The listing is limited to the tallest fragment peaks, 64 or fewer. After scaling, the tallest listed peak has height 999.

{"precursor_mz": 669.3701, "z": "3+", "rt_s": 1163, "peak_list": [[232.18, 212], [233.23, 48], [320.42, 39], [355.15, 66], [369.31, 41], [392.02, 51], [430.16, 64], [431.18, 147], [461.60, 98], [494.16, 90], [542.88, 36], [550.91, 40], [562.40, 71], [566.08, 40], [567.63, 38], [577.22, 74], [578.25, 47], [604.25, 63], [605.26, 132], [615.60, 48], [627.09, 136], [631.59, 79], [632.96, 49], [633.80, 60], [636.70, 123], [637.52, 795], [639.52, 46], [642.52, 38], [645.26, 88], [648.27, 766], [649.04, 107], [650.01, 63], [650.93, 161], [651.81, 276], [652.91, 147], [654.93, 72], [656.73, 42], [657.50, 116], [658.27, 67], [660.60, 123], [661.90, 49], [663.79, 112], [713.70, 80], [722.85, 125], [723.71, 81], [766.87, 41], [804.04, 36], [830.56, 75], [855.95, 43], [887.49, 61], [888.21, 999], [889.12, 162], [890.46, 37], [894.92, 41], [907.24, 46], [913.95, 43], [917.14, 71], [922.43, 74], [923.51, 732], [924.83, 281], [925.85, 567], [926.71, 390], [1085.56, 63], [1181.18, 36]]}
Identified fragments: {"232.18": "y2+", "369.31": "b1++", "461.60": "y10++ or b3++", "562.40": "y6+", "663.79": "precursor-H2O+++", "722.85": "b8++", "830.56": "b11++", "888.21": "b12++", "922.43": "y10+", "1085.56": "y11+"}
Rank 1: (+304.21)-K(+304.21)LAYSGSESGADGR (confidence 0.95)
Modifications: a TMTpro tag on the N-terminus and a TMTpro tag on K1
Chemical formula: C73[13C]14H142N20[15N]4O29
Mass error: +7.9 ppm
Share of listed intensity explained: 21%
Backbone bonds with an ion: 6 of 13
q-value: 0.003

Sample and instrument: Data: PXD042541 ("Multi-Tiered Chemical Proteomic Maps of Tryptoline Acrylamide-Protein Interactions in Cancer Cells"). The sample was sourced from Homo sapiens. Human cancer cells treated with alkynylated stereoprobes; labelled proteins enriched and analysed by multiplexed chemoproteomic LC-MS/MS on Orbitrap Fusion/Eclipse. Conditions of this sample: strain: Ramos; material: cells. Protein digestion was performed with trypsin. The fragments were produced by CID. MS2 resolution: low (0.5 m/z tolerance).